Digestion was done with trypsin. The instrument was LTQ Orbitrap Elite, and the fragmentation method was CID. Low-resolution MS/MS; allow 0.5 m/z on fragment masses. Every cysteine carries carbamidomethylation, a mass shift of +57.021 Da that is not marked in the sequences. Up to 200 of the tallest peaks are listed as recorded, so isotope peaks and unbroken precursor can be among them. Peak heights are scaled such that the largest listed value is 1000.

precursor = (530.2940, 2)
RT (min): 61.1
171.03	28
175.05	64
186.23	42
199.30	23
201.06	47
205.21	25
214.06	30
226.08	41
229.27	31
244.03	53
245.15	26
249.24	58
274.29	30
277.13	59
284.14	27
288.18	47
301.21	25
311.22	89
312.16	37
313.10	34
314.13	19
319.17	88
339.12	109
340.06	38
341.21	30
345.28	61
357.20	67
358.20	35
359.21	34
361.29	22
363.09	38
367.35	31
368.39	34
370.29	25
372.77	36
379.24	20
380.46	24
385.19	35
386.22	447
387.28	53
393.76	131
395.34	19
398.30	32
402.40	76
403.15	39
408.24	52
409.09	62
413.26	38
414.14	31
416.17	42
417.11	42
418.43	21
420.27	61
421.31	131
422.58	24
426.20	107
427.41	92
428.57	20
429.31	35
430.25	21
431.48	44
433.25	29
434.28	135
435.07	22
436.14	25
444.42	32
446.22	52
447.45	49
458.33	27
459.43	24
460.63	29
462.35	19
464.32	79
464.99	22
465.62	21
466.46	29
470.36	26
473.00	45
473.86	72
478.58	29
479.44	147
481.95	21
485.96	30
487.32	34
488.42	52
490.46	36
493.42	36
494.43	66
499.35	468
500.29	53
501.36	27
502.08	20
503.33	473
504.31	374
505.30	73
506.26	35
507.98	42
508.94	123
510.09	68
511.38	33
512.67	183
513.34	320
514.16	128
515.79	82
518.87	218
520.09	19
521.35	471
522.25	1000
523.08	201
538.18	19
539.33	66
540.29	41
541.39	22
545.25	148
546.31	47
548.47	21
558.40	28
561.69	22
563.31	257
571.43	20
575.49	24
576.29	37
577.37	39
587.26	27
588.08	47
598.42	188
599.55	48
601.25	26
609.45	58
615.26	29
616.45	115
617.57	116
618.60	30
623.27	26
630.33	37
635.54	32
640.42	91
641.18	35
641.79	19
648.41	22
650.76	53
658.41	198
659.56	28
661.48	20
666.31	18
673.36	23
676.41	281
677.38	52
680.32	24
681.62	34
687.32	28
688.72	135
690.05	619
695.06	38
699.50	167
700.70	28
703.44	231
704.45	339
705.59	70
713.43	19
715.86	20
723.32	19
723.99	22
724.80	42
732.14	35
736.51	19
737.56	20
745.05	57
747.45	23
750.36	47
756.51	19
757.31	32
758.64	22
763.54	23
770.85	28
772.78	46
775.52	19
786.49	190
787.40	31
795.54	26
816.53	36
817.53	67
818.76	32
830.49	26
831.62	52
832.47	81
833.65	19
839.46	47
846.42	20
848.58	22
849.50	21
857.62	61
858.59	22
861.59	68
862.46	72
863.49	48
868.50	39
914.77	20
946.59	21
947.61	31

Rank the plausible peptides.
ENISITNIR, high, 99%

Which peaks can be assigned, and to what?
175.05 y1, 288.18 y2, 339.12 b3-H2O, 357.20 b3, 426.20 b4-H2O, 503.33 y4, 521.35 p-H2O²⁺, 522.25 p-NH3²⁺, 598.42 y5-H2O, 599.55 y5-H2O 13C, 616.45 y5, 640.42 b6-H2O, 658.41 b6, 659.56 b6 13C, 703.44 y6